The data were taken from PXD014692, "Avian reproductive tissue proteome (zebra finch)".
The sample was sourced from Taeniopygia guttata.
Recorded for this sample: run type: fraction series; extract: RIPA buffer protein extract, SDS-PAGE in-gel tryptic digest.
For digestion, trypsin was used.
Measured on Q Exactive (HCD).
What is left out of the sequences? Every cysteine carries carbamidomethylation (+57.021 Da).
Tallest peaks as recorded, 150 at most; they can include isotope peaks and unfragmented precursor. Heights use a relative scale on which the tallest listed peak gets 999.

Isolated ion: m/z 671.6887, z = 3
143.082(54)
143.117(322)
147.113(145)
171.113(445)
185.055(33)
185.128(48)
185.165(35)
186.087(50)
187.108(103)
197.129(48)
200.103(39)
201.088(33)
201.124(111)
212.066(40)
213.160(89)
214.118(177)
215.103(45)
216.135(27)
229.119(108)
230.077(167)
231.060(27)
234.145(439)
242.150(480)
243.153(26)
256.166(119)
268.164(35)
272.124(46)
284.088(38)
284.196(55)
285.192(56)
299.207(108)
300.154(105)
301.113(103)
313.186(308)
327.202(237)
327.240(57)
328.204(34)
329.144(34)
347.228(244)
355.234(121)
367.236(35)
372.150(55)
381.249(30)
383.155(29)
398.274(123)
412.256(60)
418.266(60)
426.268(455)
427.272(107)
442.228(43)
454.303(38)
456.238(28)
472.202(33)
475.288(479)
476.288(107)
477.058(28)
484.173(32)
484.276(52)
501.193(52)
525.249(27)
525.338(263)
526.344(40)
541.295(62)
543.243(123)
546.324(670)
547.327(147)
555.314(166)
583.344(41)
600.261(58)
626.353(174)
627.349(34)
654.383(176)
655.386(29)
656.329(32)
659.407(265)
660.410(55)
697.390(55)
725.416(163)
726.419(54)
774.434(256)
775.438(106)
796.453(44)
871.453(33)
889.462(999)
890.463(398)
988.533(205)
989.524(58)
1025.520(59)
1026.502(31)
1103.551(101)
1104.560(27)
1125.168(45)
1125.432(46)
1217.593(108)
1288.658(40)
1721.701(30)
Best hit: VAAALVEAANN(deam)VDDLAGALSK - probable; VAAALVEAAN(deam)NVDDLAGALSK - unlikely
Positional isomers that this scan does not fully resolve.
Elemental formula: C86H145N23O32 | Bonds covered: 19 of 20 | Observed mass: 2012.044 Da
Peaks accounted for, taking the likeliest candidate:
- y9, 889.462
- y6, 546.324
- b3, 242.150
- y5, 475.288
- b5, 426.268
- b2, 171.113
- y2, 234.145
- y9 13C, 890.463
- a2, 143.117
- b4, 313.186
- y7, 659.407
- b6, 525.338
- y8, 774.434
- y3, 347.228
- internal AAAL, 327.202
- y10, 988.533
- internal AAA, 214.118
- b7, 654.383
- internal NN(deam), 230.077
- b8, 725.416
- y6 13C, 547.327
- y1, 147.113
- a5, 398.274
- internal AALV, 355.234
- internal AAL, 256.166
- y4-NH3++, 201.124
- internal VE, 229.119
- y12, 1217.593
- y5 13C, 476.288
- b5 13C, 427.272
- y8 13C, 775.438
- internal VEA, 300.154
- internal N(deam)V-CO, 187.108
- internal ANN(deam), 301.113
- y11, 1103.551
- internal LV, 213.160
- y4, 418.266
- b11, 1025.520
- a4, 285.192
- y7 13C, 660.410
- internal AANN(deam), 372.150
- internal ALV, 284.196
- b8 13C, 726.419
- internal AA, 143.082
- internal AN, 186.087
- internal AL, 185.128
- internal EAA, 272.124
- internal N(deam)V, 215.103
- b9, 796.453
- b6 13C, 526.344
- internal AGA, 200.103
- internal LV-CO, 185.165
- internal AAAL 13C, 328.204
- internal NN(deam)V, 329.144
- y9-H2O, 871.453
- internal EA, 201.088
- b7 13C, 655.386
- internal DD, 231.060
- y2-H2O, 216.135
- y11 13C, 1104.560
- b3 13C, 243.153